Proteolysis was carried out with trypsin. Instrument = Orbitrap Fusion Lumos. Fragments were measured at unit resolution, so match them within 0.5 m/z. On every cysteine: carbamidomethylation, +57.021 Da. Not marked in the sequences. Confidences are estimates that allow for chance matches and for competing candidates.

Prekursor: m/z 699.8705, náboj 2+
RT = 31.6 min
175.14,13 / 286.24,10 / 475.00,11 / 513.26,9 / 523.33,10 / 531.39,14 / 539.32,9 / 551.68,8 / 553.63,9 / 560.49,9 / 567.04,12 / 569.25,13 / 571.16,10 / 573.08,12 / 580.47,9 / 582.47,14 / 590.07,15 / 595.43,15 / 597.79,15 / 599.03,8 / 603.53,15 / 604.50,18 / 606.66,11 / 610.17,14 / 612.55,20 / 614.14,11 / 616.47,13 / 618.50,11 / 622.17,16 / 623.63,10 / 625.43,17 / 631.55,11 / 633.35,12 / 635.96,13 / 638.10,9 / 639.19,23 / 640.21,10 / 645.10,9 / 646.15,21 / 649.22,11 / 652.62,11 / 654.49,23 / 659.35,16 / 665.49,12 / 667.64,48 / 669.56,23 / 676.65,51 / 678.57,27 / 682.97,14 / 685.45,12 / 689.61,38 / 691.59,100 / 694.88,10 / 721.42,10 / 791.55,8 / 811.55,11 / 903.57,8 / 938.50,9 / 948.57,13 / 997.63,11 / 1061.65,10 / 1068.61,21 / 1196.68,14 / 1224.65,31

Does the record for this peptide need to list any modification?
No modification to report.

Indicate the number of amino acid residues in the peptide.
12 residues in total.

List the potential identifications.
NAQAARQAHLYR
Probability correct: 98%

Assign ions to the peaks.
y1 +R = 175.14, y5 = 659.35, b8 = 811.55, b9 +H = 948.57, b10 +L = 1061.65, b11 +Y = 1224.65, y9-NH3 = 1068.61, a3 = 286.24, y10-NH3 or a11 = 1196.68

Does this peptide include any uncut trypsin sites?
1 missed: after R6.

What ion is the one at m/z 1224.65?
m/z 1224.65 is identified as b11, representing the first 11 residues (NAQAARQAHLY), charge 1+.

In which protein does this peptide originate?
Pyruvate kinase (PKM, A0ABM5EXZ5), residues 494 to 505.